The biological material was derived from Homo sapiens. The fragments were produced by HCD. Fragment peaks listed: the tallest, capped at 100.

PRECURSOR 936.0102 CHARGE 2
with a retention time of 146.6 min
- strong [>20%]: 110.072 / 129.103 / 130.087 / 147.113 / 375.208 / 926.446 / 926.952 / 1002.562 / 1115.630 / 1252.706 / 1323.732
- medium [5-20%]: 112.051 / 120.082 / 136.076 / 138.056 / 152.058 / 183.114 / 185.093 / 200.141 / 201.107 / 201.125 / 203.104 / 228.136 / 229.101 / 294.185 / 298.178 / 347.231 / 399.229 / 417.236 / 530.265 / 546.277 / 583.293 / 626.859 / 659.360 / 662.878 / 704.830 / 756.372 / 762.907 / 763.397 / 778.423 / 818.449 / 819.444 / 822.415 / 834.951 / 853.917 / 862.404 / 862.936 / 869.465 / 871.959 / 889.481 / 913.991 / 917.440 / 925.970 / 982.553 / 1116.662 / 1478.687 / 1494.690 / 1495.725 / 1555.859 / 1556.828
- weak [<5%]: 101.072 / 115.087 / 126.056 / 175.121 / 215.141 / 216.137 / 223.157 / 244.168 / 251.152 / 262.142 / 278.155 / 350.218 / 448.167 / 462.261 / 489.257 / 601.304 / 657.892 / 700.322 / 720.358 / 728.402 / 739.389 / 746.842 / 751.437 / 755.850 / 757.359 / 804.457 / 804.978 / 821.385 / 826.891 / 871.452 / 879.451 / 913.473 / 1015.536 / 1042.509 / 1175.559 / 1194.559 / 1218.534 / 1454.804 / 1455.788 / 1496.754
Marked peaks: [(147.113, "y(1) +K"), (347.231, "y(3) +LS"), (462.261, "y(4) +D"), (818.449, "y(7) +ARE"), (889.481, "y(8) +A"), (1002.562, "y(9) +L"), (1115.630, "y(10) +L"), (1252.706, "y(11) +H"), (626.859, "y(11)++"), (1323.732, "y(12) +A"), (1454.804, "y(13) +M"), (1555.859, "y(14) +T"), (778.423, "y(14)++"), (834.951, "y(15)++ +I"), (203.104, "b(2) +TT"), (417.236, "b(4) +IT"), (756.372, "b(7) +MAH"), (869.465, "b(8) +L"), (982.553, "b(9) +L"), (762.907, "b(14)++"), (819.444, "b(15)++ +L"), (129.103, "y(1)-H2O"), (130.087, "y(1)-NH3"), (216.137, "y(2)-H2O"), (871.452, "y(8)-H2O"), (185.093, "b(2)-H2O"), (298.178, "b(3)-H2O"), (399.229, "b(4)-H2O"), (530.265, "b(5)-H2O"), (601.304, "b(6)-H2O"), (110.072, "H immonium")]
Putative peptide: TTITMAHLLAAREDLSK
Assignment confidence: 99%
Molecular formula: C80H139N23O26S | Precursor error: +4.1 ppm | Explained intensity: 42% | Measured neutral mass: 1870.006 Da | Residues the ladder does not order: A11-E13